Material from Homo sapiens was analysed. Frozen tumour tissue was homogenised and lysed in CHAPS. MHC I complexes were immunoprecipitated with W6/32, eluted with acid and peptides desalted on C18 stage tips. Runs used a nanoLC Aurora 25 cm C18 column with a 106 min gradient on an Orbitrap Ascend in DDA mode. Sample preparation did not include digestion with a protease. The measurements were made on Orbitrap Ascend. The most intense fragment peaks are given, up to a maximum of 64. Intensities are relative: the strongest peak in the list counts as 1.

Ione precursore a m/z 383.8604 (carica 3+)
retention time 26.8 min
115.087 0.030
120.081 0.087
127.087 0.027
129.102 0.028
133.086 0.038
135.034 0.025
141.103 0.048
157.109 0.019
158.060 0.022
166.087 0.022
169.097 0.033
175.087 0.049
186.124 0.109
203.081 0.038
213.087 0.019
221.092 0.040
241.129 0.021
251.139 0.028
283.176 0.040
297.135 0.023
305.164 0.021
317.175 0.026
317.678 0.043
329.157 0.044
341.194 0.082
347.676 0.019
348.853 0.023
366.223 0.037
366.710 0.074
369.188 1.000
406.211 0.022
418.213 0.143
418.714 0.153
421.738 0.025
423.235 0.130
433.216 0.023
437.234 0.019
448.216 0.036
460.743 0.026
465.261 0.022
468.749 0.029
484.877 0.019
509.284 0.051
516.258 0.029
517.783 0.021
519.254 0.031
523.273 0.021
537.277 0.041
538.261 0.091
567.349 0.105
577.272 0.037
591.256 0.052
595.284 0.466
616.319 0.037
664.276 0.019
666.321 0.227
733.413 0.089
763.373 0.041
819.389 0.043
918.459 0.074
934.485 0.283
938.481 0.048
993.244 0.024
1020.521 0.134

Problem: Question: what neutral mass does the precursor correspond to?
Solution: In daltons, 1148.559, from (m/z − 1.00728) × 3.

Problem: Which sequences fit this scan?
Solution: ETRPAGDRTF
Estimated probability: 0.99

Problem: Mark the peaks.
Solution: 369.188: b3-H2O; 595.284: y5; 666.321: y6; 1020.521: y9; 423.235: y3; 538.261: y4; 120.081: F immonium; 141.103: int(PA-CO); 329.157: int(GDR); 537.277: b5-H2O; 763.373: y7; 577.272: y5-H2O; 169.097: int(PA); 433.216: b8-H2O(2+); 166.087: y1; 406.211: y3-NH3; 213.087: b2-H2O

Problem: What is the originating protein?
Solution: HLA class I histocompatibility antigen, B alpha chain (HLA-B, P01889), residues 256 to 265.